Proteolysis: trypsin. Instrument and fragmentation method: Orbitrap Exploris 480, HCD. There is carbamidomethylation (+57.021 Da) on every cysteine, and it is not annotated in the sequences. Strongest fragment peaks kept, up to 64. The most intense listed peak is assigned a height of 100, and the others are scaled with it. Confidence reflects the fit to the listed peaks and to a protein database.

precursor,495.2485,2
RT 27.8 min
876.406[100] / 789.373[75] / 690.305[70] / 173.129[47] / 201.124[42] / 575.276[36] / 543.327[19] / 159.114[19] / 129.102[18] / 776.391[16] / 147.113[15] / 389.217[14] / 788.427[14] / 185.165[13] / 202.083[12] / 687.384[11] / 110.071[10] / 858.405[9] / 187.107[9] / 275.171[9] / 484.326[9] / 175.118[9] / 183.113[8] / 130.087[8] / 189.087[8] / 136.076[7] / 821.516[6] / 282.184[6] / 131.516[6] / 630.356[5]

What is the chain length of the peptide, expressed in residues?
It contains 10 residues.

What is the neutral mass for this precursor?
988.482 Da = 2 × (m/z − 1.00728).

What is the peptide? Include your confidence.
ISVDGENGAK
Estimated probability: 0.99

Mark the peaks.
129.102 [y1-H2O] | 130.087 [y1-NH3] | 147.113 [y1] | 159.114 [int(SV-CO)] | 173.129 [a2] | 183.113 [b2-H2O] | 187.107 [int(SV)] | 201.124 [b2] | 275.171 [y3] | 282.184 [b3-H2O] | 389.217 [y4] | 575.276 [y6] | 690.305 [y7] | 789.373 [y8] | 876.406 [y9]

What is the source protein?
rRNA 2'-O-methyltransferase fibrillarin (RvY_06624-1, A0A1D1UZ97, Ramazzottius varieornatus), residues 145 to 154.

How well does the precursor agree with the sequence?
Computed m/z 495.2485, giving -0.1 ppm error.

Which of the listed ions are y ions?
y1, y3, y4, y6, y7, y8 and y9.